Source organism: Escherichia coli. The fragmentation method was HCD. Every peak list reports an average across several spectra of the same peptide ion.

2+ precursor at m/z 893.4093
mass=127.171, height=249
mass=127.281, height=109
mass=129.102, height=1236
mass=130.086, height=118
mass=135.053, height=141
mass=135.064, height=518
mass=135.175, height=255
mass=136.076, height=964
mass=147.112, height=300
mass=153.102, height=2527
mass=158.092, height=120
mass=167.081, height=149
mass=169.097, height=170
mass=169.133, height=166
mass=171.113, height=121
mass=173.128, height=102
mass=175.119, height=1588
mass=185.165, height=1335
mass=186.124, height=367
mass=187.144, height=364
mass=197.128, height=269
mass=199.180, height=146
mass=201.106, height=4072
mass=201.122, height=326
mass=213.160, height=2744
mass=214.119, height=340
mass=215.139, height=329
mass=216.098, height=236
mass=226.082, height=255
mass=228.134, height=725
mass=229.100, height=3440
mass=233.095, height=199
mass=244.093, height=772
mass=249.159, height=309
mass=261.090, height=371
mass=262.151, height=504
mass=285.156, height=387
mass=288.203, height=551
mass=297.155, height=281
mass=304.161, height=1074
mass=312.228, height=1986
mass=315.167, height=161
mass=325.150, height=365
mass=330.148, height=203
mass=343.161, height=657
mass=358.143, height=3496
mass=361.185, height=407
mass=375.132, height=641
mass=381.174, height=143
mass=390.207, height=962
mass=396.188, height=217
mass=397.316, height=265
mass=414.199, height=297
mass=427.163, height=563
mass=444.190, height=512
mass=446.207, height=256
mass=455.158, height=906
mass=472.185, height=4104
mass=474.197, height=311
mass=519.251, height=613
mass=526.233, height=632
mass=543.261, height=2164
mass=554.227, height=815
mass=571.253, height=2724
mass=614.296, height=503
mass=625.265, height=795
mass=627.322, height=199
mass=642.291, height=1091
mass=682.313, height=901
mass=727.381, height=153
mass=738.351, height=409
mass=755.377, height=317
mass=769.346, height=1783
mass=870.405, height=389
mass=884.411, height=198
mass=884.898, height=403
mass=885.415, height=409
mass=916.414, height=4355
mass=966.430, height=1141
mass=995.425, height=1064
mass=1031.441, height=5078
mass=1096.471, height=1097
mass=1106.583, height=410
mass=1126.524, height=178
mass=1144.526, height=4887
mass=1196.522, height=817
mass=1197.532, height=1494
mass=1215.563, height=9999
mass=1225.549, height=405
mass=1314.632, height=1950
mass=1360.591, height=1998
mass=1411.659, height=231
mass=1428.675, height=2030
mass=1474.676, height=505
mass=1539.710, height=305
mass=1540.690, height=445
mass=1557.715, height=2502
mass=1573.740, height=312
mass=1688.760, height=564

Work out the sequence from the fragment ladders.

Precursor record: m/z 893.4093 | charge 2+ | neutral mass 1784.804 Da.

Reading from the C-terminal end, the y series starts at water plus a proton (19.018):
y1 175.119: +156.101 = R
y2 262.151: +87.032 = S
y3 390.207: +128.056 = Q
y4 519.251: +129.044 = E
y5 682.313: +163.062 = Y
y6 769.346: +87.033 = S
y7 916.414: +147.068 = F
y8 1031.441: +115.027 = D
y9 1144.526: +113.085 = L/I
y10 1215.563: +71.037 = A
y11 1314.632: +99.069 = V
y12 1428.675: +114.043 = N
y13 1557.715: +129.040 = E
y14 1688.760: +131.045 = M
Delta mass, final y ion to intact peptide (MH+): 97.05 = P

b-ion ladder, read starting at the N-terminus, from a single proton (1.007):
b2 229.100: +228.093 = tentatively D + L/I, or E + V, or M + P, or N + N, order unknown
b3 358.143: +129.043 = E
b4 472.185: +114.042 = N
b5 571.253: +99.068 = V
b6 642.291: +71.038 = A
b7 755.377: +113.086 = L/I
b8 870.405: +115.028 = D

The match is the peptide PMENVALDFSYEQSR. Its calculated mass is 1784.804 Da. Telling L from I takes more than these masses.

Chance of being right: 99%
Annotation: {"136.076": "immonium Y", "158.092": "y1-NH3", "171.113": "internal-VA", "175.119": "y1", "186.124": "internal-NV-CO", "201.106": "a2", "214.119": "internal-NV", "216.098": "internal-QS", "226.082": "internal-EN-H2O", "229.100": "b2", "233.095": "internal-ME-CO", "244.093": "internal-EN", "261.090": "internal-ME", "262.151": "y2", "285.156": "internal-NVA", "325.150": "internal-ENV-H2O", "330.148": "a3", "343.161": "internal-ENV", "358.143": "b3", "375.132": "internal-MEN", "390.207": "y3", "414.199": "internal-ENVA", "444.190": "a4", "455.158": "b4-NH3", "472.185": "b4", "474.197": "internal-MENV", "519.251": "y4", "543.261": "a5", "554.227": "b5-NH3", "571.253": "b5", "614.296": "a6", "625.265": "b6-NH3", "642.291": "b6", "682.313": "y5", "727.381": "a7", "738.351": "b7-NH3", "755.377": "b7", "769.346": "y6", "870.405": "b8", "884.898": "prec-NH3++", "885.415": "prec-NH3++ 13C", "916.414": "y7", "1031.441": "y8", "1126.524": "y9-H2O", "1144.526": "y9", "1215.563": "y10", "1314.632": "y11", "1411.659": "y12-NH3", "1428.675": "y12", "1539.710": "y13-H2O", "1540.690": "y13-NH3", "1557.715": "y13", "1688.760": "y14"}